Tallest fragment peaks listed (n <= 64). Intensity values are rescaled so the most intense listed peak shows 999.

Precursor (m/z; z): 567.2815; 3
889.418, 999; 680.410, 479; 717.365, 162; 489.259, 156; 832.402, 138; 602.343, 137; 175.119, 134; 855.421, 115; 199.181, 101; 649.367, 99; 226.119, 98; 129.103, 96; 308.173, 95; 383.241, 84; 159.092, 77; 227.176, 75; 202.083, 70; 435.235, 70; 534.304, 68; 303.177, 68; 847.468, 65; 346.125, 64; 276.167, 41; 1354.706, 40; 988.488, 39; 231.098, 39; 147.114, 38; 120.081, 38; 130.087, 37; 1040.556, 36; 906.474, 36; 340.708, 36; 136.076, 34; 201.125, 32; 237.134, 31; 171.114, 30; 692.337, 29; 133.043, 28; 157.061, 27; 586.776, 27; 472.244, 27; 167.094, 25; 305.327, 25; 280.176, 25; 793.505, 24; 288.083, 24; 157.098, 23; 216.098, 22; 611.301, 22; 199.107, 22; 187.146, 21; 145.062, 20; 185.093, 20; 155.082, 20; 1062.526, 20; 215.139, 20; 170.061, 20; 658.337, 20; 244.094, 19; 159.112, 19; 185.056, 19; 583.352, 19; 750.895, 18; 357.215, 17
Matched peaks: 129.103 is y1-H2O, 130.087 is y1-NH3, 133.043 is imm. C(cam), 147.114 is y1, 185.056 is b2-NH3, 202.083 is b2, 340.708 is y6²⁺, 383.241 is y3, 583.352 is y5, 680.410 is y6, 1040.556 is y9
Proposed peptide: SNTEDLSC[Carbamidomethyl]LPTVHVK
Estimated confidence: secure
Mods: carbamidomethylation on C8 | Calculated monoisotopic mass: 1698.8247 Da | Precursor mass error: -1.2 ppm | Bonds covered: 6 of 14 | Protein match: Presequence protease, mitochondrial (BJF96_g1288, A0A2J8DGR9) | Measured neutral mass: 1698.823 Da | Order taken from the database: S1-N2, T3-L6, S7-L9, T11-V12, H13-V14

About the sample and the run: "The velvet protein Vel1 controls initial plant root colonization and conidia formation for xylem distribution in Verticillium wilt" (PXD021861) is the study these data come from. Species: Verticillium dahliae JR2. The sample: strain: JR2; material: mycelium; medium: potato dextrose medium; time: 72 h growth; extract: GFP-Trap affinity pull-down. The proteins underwent trypsin digestion. Instrument = Q Exactive HF. Where isotope peaks gave a fragment's charge, it was converted to its singly charged m/z.